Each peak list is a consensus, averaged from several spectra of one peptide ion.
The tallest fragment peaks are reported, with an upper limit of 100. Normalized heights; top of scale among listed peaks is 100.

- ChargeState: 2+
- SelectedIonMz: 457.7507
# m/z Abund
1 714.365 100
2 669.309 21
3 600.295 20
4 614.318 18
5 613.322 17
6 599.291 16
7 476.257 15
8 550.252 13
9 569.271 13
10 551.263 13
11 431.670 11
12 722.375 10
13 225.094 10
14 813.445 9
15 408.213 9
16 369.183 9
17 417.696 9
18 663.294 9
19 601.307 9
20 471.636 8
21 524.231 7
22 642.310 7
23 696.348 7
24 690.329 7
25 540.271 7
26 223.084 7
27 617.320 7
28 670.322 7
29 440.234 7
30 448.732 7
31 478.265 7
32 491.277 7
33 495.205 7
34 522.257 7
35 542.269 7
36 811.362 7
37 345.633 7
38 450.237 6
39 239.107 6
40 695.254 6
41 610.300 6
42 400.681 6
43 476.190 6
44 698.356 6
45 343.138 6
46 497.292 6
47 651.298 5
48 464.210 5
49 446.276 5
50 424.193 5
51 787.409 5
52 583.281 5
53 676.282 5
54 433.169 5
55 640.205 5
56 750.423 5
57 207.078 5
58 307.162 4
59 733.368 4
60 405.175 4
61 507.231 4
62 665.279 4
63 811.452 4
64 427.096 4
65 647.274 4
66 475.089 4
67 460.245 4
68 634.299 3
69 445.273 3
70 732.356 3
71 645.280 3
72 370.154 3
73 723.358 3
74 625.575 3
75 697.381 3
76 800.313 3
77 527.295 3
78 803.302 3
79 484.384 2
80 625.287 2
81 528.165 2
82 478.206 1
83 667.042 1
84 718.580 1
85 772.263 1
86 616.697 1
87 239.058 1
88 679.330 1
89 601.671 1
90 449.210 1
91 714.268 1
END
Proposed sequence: TVTHETVK, probability 0.99
Mods: none
Chemical formula: C39H67N11O14
Calculated mass: 913.4869 Da
Matched intensity: 32%
Bond coverage: 5 of 7
Explained peaks: 307.162 y(5)++, 448.732 p-H2O++, 476.257 y(4), 550.252 b(5)-H2O, 613.322 y(5), 651.298 b(6)-H2O, 669.309 b(6), 670.322 b(6) iso1, 696.348 y(6)-H2O, 714.365 y(6), 813.445 y(7)

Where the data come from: organism=Zea mays. Fragmentation | CID.